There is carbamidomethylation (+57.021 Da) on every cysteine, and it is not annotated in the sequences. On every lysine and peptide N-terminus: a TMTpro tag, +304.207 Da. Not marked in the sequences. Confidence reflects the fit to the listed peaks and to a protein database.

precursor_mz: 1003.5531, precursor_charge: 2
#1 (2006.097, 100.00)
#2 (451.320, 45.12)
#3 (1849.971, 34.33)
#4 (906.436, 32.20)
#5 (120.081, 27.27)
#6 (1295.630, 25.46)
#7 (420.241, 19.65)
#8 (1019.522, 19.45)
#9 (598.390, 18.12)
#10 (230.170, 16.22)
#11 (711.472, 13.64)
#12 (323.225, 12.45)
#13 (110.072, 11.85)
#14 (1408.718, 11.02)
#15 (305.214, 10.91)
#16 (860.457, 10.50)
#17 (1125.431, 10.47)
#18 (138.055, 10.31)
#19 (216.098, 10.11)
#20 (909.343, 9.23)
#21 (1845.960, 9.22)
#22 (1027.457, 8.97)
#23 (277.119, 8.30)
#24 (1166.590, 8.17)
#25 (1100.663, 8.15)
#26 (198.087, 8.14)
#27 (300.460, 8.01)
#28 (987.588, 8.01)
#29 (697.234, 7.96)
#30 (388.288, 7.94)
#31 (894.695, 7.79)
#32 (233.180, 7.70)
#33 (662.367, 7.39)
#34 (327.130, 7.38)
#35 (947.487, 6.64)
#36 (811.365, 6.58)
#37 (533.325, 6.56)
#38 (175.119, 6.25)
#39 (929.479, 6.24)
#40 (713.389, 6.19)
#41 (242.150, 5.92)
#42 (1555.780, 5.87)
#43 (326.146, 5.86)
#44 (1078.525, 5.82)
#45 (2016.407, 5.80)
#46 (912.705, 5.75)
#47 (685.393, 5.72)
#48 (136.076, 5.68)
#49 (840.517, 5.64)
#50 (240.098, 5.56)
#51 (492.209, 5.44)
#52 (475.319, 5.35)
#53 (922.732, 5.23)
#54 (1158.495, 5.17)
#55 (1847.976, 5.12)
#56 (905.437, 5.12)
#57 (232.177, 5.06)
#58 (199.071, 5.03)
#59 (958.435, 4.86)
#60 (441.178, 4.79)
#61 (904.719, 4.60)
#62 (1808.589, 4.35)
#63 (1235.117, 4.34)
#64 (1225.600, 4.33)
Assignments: y1 451.32 | y2 598.39 | y3 711.47 | y4 840.52 | y5 987.59 | y6 1100.66 | b1 420.24 | b2 533.33 | b3 662.37 | b5 906.44 | b6 1019.52 | b7 1166.59 | b8 1295.63 | b9 1408.72 | b10 1555.78 | prec 2006.10 | F immonium 120.08 | tag ion 305.21
Leading candidate: DLEEDLFELFK, firm
Chemical formula: C81[13C]14H146N14[15N]4O28; Theoretical neutral mass: 2005.0905 Da; Intensity explained: 51%; Backbone bonds with an ion: 9 of 10; Order taken from the database: E4-D5

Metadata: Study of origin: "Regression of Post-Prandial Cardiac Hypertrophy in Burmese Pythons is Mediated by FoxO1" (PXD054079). Taxon: Python bivittatus. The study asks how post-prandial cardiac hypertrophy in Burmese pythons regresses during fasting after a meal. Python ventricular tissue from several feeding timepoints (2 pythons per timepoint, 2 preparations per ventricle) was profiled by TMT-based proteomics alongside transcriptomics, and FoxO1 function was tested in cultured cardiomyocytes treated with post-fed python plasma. Sample conditions: material: heart ventricle tissue; mixed: pooled feeding timepoints (TMT multiplex). Peptides were generated by digestion with trypsin. The instrument in this experiment was Q Exactive HF-X. Processing: isotope clusters collapsed and converted to charge 1; other peaks left as measured.